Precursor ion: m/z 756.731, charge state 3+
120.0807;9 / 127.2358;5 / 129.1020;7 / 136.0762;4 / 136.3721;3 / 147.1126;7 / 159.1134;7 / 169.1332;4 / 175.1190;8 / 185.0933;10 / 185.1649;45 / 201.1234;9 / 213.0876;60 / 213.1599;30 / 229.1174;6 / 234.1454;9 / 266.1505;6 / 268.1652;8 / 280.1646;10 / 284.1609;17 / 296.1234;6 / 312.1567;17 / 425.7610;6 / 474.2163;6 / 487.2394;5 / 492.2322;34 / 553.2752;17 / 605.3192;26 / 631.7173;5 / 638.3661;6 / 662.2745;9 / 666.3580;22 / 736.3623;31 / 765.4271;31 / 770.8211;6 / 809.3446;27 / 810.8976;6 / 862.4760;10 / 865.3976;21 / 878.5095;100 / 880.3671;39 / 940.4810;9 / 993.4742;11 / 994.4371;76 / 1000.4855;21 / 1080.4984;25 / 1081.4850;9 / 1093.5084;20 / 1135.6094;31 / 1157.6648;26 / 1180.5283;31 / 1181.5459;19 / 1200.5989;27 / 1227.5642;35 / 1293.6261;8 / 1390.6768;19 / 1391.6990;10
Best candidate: VLISTHNLPLSVEEMIEESK 0.99
PTMs: none; Monoisotopic mass: 2267.1719 Da; Explained intensity: 51%; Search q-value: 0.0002; Order not fixed by the main ion series: V1-L2, I3-N7
Peak assignments:
120.0807;9 ? / 127.2358;5 ? / 129.1020;7 y1-H2O / 136.0762;4 ? / 136.3721;3 ? / 147.1126;7 y1 / 159.1134;7 ? / 169.1332;4 ? / 175.1190;8 ? / 185.0933;10 ? / 185.1649;45 a2 / 201.1234;9 internal IS / 213.0876;60 ? / 213.1599;30 b2 / 229.1174;6 internal VE / 234.1454;9 y2 / 266.1505;6 ? / 268.1652;8 ? / 280.1646;10 ? / 284.1609;17 ? / 296.1234;6 ? / 312.1567;17 ? / 425.7610;6 ? / 474.2163;6 y4-H2O / 487.2394;5 ? / 492.2322;34 y4 / 553.2752;17 ? / 605.3192;26 y5 / 631.7173;5 ? / 638.3661;6 ? / 662.2745;9 ? / 666.3580;22 ? / 736.3623;31 y6 / 765.4271;31 b7 / 770.8211;6 ? / 809.3446;27 ? / 810.8976;6 ? / 862.4760;10 ? / 865.3976;21 y7 / 878.5095;100 b8 / 880.3671;39 ? / 940.4810;9 ? / 993.4742;11 ? / 994.4371;76 y8 / 1000.4855;21 ? / 1080.4984;25 ? / 1081.4850;9 ? / 1093.5084;20 y9 / 1135.6094;31 ? / 1157.6648;26 b11-H2O / 1180.5283;31 y10 / 1181.5459;19 ? / 1200.5989;27 ? / 1227.5642;35 ? / 1293.6261;8 y11 / 1390.6768;19 y12 / 1391.6990;10 ?

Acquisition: Organisms in this study: Spodoptera frugiperda and Trichoplusia ni. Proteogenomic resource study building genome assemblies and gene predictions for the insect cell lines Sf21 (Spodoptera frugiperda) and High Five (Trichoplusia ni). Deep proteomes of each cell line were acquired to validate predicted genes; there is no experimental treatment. Conditions of this sample: strain: High Five; material: cells; extract: tryptic peptides, high pH reversed-phase prefractionated; method: MaxQuant Andromeda peak list, HCD FTMS. Digestion of the proteins employed trypsin. Charge deconvolution was applied to those fragments whose charge was readable.